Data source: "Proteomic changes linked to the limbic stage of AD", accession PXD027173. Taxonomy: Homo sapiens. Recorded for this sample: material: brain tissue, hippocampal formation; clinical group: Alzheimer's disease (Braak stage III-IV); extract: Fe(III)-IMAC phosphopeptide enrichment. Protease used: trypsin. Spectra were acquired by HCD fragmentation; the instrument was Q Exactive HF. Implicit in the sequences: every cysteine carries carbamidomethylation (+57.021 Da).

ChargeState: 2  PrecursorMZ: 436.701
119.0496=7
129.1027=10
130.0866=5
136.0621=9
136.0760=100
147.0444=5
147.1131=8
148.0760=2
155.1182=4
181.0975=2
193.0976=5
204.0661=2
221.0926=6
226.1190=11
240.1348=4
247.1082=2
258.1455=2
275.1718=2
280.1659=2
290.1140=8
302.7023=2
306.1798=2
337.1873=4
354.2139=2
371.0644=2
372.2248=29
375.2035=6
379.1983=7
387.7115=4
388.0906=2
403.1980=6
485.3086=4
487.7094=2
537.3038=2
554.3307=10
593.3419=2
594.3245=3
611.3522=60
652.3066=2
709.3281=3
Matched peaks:
mz,ion
147.1131,y1
275.1718,y2
372.2248,y3
485.3086,y4
652.3066,y5
709.3281,y6
221.0926,b2
388.0906,b3
129.1027,y1-H2O
130.0866,y1-NH3
258.1455,y2-NH3
354.2139,y3-H2O
554.3307,y5-H3PO4
611.3522,y6-H3PO4
306.1798,y6-H3PO4^2
290.1140,b3-H3PO4
403.1980,b4-H3PO4
193.0976,a2
387.7115,p-H3PO4^2
226.1190,int(PQ)
136.0760,immonium Y
First choice: YGS(+79.97)LPQK (confidence 99%)
Mods: phosphorylation on S3 | Share of listed intensity explained: 81% | Measured neutral mass: 871.387 Da | Residues the ladder does not order: none